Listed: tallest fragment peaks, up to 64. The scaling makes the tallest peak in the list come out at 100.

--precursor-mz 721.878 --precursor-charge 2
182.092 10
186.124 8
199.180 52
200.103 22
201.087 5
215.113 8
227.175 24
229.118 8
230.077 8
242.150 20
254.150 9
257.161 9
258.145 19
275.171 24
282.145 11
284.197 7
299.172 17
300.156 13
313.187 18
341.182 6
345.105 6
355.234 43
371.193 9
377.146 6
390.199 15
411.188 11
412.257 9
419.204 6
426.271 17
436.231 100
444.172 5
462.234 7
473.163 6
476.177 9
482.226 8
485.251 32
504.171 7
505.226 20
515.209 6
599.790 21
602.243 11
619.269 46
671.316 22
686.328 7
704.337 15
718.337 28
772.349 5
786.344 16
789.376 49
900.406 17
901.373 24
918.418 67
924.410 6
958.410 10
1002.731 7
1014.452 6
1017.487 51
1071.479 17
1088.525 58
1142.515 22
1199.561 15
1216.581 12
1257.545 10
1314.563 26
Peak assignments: y2 (275.171), y3 (390.199), y4 (505.226), y5 (619.269), y6 (718.337), y7 (789.376), y8 (918.418), y9 (1017.487), y10 (1088.525), y11 (1216.581), b2 (227.175), b3 (355.234), b4 (426.271), y2-H2O (257.161), y2-NH3 (258.145), y5-NH3 (602.243), y7-NH3 (772.349), y8-H2O (900.406), y11-NH3 (1199.561), y11-H2O++ (599.790), a2 (199.180), int. QA (200.103), int. EA (201.087), int. VE (229.118), int. ND (230.077), int. LQ (242.150), int. AVE-H2O (282.145), int. QAV (299.172), int. AVE (300.156), int. LQA (313.187), int. NDD (345.105), int. AVEA (371.193), int. LQAV (412.257), int. VNDD (444.172), int. NDDQ (473.163)
First choice: ILQAVEAVNDDQK - 99%
Modifications: none
Monoisotopic mass: 1441.7413 Da
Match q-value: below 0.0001
Protein: UDP-glucose 6-dehydrogenase (CT1177, Q8KD77)
Location: 287-299
Organism: Chlorobaculum tepidum
Precursor neutral mass: 1441.741 Da
Order not fixed by the main ion series: Q12-K13

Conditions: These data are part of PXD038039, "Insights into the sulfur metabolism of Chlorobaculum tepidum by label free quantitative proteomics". The origin of the sample is Chlorobaculum tepidum TLS. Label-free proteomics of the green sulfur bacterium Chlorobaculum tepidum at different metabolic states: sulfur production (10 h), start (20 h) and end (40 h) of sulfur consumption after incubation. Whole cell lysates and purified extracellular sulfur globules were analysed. Conditions of this sample: material: whole cell lysate; time: 40 hours post incubation. Digestion protease: trypsin. Ion dissociation was performed by HCD.